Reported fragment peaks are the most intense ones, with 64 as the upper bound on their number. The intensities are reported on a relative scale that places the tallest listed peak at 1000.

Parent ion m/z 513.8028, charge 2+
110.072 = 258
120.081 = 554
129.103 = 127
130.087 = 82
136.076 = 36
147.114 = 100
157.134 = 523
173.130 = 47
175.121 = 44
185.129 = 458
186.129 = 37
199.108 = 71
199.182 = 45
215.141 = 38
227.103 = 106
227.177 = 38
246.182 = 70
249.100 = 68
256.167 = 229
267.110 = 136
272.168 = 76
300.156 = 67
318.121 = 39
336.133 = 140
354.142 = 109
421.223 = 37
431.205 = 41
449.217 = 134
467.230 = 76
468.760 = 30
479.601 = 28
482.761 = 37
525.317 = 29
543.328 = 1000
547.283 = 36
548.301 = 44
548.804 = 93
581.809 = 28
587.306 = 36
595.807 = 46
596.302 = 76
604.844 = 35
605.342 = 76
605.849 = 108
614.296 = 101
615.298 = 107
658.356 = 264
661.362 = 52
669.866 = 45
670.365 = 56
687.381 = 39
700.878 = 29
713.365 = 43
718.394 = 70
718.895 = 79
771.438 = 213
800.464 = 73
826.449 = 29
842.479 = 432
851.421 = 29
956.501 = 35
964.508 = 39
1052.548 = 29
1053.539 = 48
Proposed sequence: ALALDPALSR (0.99)
Mods: none
Formula: C45H79N13O14
Calculated monoisotopic mass: 1025.5869 Da
Error: +4.0 ppm
Share of listed intensity explained: 46%
Cleavages seen: 5 of 9
Protein: Uncharacterized protein (C3Y92_05035, A0A4P6HZ39)
Residues: 145-154
Observed mass: 1025.591 Da
Peak annotations: {"y5": 543.33, "a2": 157.13, "b2": 185.13, "y8": 842.48, "y6": 658.36, "b3": 256.17, "y7": 771.44, "y5^2": 272.17, "int. ALD": 300.16, "y1": 175.12, "y5-H2O": 525.32}

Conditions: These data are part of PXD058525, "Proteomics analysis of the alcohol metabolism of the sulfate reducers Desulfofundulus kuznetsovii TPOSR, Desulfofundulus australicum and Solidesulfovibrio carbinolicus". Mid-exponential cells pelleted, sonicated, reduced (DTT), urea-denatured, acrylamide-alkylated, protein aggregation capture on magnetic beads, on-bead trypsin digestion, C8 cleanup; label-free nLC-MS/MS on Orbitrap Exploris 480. The protease used was trypsin. Setup: Orbitrap Exploris 480, HCD.